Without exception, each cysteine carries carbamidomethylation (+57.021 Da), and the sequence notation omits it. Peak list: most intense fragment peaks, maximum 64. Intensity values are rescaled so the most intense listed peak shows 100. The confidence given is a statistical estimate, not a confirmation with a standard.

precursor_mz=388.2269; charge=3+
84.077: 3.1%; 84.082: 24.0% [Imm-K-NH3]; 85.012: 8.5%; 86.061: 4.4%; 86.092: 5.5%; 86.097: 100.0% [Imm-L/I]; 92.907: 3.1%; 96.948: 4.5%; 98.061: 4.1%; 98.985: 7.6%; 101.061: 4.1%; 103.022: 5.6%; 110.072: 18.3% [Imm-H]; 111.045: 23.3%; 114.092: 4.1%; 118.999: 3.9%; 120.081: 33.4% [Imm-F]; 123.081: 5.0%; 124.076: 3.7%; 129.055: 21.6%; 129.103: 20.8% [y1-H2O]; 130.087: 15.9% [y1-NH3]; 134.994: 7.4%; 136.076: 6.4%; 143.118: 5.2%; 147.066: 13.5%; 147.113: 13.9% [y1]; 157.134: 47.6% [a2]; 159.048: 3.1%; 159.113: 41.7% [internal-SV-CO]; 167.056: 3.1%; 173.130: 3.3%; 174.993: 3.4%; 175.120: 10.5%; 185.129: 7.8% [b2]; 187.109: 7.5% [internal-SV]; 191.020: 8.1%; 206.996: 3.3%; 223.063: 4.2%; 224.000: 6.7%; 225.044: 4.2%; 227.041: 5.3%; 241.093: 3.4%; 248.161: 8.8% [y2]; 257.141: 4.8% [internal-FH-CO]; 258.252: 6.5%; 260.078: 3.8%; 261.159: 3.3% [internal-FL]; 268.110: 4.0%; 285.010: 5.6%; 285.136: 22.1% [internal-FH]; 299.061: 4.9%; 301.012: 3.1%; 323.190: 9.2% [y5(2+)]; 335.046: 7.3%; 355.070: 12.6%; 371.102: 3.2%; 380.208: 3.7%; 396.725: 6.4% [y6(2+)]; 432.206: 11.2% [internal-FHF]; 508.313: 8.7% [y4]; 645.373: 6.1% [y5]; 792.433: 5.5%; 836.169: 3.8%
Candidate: ALSVFHFLTK (prob. 99%)
PTMs: none
Calculated mass: 1161.6546 Da
Error: +3.6 ppm
Share of listed intensity explained: 61%
Bond coverage: 6 of 9
Order not shown by the fragments: A1-L2, S3-V4, F7-L8

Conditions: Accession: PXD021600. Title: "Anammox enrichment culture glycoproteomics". Species in the dataset: Candidatus Kuenenia stuttgartensis and Candidatus Brocadia sapporoensis. Recorded for this sample: material: enrichment culture biomass. Proteolysis was carried out with trypsin. How were the spectra acquired? On Q Exactive, using HCD.